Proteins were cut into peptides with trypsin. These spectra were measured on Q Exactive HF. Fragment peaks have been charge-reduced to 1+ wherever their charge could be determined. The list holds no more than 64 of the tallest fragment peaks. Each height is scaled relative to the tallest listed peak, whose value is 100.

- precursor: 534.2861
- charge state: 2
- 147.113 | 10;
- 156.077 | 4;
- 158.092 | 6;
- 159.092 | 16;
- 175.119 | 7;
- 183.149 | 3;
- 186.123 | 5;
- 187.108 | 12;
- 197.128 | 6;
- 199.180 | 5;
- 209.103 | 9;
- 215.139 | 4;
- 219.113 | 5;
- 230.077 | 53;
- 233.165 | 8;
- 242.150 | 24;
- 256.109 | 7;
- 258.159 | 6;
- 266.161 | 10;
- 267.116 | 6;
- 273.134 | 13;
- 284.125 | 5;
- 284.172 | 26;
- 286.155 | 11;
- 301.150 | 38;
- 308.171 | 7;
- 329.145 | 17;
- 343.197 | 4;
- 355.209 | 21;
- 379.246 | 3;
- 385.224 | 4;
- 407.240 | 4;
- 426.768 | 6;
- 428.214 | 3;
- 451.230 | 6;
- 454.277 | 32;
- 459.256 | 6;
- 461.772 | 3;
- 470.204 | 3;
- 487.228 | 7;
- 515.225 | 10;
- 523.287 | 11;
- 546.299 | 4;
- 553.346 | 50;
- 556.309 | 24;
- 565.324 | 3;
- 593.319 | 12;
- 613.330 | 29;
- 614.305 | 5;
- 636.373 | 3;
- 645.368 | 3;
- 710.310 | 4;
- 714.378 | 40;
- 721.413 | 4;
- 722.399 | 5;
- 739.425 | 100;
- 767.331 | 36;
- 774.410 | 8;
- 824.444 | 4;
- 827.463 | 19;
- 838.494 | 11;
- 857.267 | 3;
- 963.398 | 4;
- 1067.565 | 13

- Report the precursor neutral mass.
  The expression (m/z − 1.00728) × 2 evaluates to 1066.558 Da.

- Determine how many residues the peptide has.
  The peptide has 10 residues.

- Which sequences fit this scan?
  1. GGDVWVVAHK | 99%

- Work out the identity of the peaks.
  - 147.11: y1 +K
- 284.17: y2 +H
- 355.21: y3 +A
- 454.28: y4 +V
- 553.35: y5 +V
- 739.43: y6 +W
- 838.49: y7 +V
- 230.08: b3 +GGD
- 329.15: b4 +V
- 515.23: b5 +W
- 266.16: y2-H2O
- 722.40: y6-NH3
- 301.15: a4
- 487.23: a5
- 1067.57: prec
- 209.10: internal-AH
- 258.16: internal-VW-CO
- 286.16: internal-VW
- 308.17: internal-VAH
- 385.22: internal-VWV
- 407.24: internal-VVAH
- 159.09: Imm-W

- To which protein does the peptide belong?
  GTP-binding protein 10 (Gtpbp10, Q8K013), residues 42 to 51.